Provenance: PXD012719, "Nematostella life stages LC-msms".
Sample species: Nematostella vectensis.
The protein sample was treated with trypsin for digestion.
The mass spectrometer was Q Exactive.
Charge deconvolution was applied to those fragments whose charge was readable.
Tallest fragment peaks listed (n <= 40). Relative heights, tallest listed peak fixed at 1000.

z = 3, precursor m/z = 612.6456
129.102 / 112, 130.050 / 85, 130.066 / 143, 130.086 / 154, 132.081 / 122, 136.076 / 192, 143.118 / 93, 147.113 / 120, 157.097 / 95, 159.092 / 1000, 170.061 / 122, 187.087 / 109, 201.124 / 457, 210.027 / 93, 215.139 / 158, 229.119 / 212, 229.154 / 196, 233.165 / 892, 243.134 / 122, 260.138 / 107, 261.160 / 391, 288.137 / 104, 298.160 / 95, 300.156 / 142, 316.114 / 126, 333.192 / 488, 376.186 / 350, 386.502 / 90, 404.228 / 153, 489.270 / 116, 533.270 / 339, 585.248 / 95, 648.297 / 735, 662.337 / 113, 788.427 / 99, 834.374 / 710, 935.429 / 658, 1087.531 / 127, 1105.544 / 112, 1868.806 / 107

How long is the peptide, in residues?
A total of 15 residues.

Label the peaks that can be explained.
147.113	y1 +K
333.192	y2 +W
404.228	y3 +A
533.270	y4 +E
648.297	y5 +D
834.374	y6 +W
935.429	y7 +T
1105.544	y9 +GL
261.160	b2 +IF
489.270	b4 +LD
788.427	b7 +LEG
129.102	y1-H2O
130.086	y1-NH3
1087.531	y9-H2O
233.165	a2
201.124	internal LD-CO
215.139	internal LT
229.119	internal LD
243.134	internal LE
260.138	internal TW-CO
288.137	internal TW
300.156	internal LEG
316.114	internal DEA
376.186	internal FLD
159.092	W immonium

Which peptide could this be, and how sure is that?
{"IFLDLEGLTWDEAWK": 0.99}

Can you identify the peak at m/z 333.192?
That peak, m/z 333.192, is y2: the last 2 residues (WK), charge 1+.

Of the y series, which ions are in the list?
y1, y2, y3, y4, y5, y6, y7 and y9.